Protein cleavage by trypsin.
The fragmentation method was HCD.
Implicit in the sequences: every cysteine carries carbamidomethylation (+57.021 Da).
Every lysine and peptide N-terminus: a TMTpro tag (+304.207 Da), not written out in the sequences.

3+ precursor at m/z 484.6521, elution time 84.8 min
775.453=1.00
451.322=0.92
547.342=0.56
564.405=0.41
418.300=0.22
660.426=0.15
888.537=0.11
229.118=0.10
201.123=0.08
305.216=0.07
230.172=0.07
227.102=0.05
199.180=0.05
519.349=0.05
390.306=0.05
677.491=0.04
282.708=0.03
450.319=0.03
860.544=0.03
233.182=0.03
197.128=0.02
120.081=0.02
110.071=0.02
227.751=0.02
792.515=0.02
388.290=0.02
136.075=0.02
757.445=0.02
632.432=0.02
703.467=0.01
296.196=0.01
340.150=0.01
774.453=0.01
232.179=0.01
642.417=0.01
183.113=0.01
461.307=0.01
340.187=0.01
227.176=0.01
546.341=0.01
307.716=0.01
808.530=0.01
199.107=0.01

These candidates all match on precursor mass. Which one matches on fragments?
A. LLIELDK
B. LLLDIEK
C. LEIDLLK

Answer C: LEIDLLK.

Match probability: 0.90
Fragment ions: 199.18 -> int. LL-CO; 201.12 -> int. ID-CO; 227.18 -> int. LL; 229.12 -> int. ID; 282.71 -> y(2)++; 305.22 -> whole tag; 390.31 -> a(1); 418.30 -> b(1); 451.32 -> y(1); 519.35 -> a(2); 547.34 -> b(2); 564.41 -> y(2); 632.43 -> a(3); 642.42 -> b(3)-H2O; 660.43 -> b(3); 677.49 -> y(3); 757.45 -> b(4)-H2O; 775.45 -> b(4); 792.52 -> y(4); 860.54 -> a(5); 888.54 -> b(5)